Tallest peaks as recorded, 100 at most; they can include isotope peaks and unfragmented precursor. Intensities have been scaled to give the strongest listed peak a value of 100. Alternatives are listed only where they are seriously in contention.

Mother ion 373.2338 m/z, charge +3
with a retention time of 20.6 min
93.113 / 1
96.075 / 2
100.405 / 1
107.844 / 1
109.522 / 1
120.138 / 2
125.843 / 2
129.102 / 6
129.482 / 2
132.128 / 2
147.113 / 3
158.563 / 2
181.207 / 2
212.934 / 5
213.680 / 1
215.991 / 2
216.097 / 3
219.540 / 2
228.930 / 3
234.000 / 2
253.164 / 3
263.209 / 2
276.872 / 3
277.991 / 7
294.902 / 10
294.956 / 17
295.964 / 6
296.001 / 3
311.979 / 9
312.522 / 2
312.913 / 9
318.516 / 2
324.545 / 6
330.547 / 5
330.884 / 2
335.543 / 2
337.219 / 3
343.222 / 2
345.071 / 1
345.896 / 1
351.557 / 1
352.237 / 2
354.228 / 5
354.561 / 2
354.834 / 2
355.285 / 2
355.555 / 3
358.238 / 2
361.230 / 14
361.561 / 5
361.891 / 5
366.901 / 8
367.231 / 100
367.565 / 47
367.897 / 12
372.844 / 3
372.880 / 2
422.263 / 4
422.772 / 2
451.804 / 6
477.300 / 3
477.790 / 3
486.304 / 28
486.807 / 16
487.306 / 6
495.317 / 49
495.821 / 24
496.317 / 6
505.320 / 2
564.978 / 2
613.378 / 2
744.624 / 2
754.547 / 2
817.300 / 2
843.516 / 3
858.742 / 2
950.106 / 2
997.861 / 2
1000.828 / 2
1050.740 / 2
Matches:
1. GASLRKMVKK | strong, 90%
Modified residues: none; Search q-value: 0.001; From protein: Large ribosomal subunit protein eL43 (RPL37A, P61513); Protein positions: 19-28; Observed mass: 1116.680 Da; Stretches of unproven order: L4-K6, M7-K9
What each peak is: 129.102 [y1-H2O]; 147.113 [y1]; 216.097 [b3]; 253.164 [y4²⁺]; 330.547 [y8³⁺]; 330.884 [y8³⁺ iso1]; 354.228 [y9³⁺]; 354.561 [y9³⁺ iso1]; 367.231 [precursor-H2O³⁺]; 367.565 [precursor-H2O³⁺ iso1]; 367.897 [precursor-H2O³⁺ iso2]; 451.804 [y7²⁺]; 477.790 [b9-NH3²⁺]; 486.304 [b9²⁺]; 486.807 [b9²⁺ iso1]; 487.306 [y4-H2O]; 495.317 [y8²⁺]; 495.821 [y8²⁺ iso1]; 505.320 [y4]; 613.378 [b6]

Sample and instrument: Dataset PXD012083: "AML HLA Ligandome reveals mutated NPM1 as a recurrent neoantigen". The specimen is from Homo sapiens. Sample details: material: peripheral blood mononuclear cells; clinical group: acute myeloid leukemia; extract: HLA-bound peptides (immunoprecipitation). Undigested sample; no protease applied. The fragmentation method was CID.